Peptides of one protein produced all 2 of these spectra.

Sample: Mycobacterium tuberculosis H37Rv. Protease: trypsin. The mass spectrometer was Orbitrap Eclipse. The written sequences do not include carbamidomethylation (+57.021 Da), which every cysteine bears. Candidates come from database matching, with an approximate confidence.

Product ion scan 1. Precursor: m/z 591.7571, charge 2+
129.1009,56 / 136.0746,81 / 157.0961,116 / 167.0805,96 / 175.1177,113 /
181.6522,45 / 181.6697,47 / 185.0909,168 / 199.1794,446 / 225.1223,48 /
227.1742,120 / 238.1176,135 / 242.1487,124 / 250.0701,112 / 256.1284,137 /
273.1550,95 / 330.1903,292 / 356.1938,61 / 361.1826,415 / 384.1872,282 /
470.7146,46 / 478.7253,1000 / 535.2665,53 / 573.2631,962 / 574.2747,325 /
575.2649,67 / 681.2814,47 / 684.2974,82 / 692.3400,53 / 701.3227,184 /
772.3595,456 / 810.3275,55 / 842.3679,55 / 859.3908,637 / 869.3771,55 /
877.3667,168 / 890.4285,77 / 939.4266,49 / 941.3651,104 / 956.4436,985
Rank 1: IQMEAAGM[+15.9949]CR
Estimated probability: 98%
Ions assigned:
175.1177: y1+
225.1223: b2-NH3+
242.1487: b2+
573.2631: b5+
681.2814: y6+
684.2974: b7-NH3+
701.3227: b7+
810.3275: y7+
877.3667: y8-CH4SO+
941.3651: y8+
Probably co-isolated: ILPSAQPDGER (2+), giving b2+ 227.1742, y3+ 361.1826, y7+ 772.3595, y8+ 859.3908, y9+ 956.4436

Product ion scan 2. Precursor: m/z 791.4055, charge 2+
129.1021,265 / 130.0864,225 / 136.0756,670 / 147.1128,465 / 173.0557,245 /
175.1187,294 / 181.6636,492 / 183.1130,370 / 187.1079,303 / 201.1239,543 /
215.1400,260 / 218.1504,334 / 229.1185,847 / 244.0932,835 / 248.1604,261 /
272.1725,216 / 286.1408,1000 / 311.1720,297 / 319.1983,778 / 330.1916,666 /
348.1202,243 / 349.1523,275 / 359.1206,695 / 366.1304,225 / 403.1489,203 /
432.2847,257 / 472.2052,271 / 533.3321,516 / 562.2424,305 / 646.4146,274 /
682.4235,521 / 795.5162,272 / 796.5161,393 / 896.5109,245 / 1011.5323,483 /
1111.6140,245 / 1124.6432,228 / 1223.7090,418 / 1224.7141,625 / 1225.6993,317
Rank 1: LDGADVDSYLTITAK
Estimated probability: 99%
Ions assigned:
129.1021: y1-H2O+
130.0864: y1-NH3+
136.0756: immonium Y
147.1128: y1+
173.0557: int DG
201.1239: a2+
215.1400: int LT
218.1504: y2+
229.1185: b2+
244.0932: int DGA
286.1408: b3+
319.1983: y3+
348.1202: int DSY-H2O
359.1206: int DGAD
366.1304: int DSY
432.2847: y4+
472.2052: b5+
533.3321: y5+
646.4146: y6+
896.5109: y8+
1011.5323: y9+

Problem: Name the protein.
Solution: Alcohol dehydrogenase B (adhB, P9WQC7).

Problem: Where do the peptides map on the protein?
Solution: IQMEAAGMCR (32-41), LDGADVDSYLTITAK (265-279).

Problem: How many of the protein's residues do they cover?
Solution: The covered part amounts to 25 of 375 residues (7%).